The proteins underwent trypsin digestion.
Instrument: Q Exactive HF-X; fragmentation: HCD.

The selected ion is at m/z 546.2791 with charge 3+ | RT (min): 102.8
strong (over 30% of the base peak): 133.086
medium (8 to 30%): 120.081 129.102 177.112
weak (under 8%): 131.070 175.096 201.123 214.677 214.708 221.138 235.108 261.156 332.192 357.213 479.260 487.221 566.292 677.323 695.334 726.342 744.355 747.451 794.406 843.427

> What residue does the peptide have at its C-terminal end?
K = lysine.

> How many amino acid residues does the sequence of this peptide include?
14 amino acid residues.

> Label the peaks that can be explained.
120.081 is F immonium | 129.102 is y1-18 | 261.156 is y2 | 332.192 is y3 | 357.213 is internal-KEV | 479.260 is y4 | 487.221 is b4 | 566.292 is y5 | 677.323 is y6-18 | 695.334 is y6 | 726.342 is b6-18 | 744.355 is b6 | 794.406 is y7 | 843.427 is b7

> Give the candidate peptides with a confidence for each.
(-17.03)-QDFLKEVVESFANK
Conf.: 99%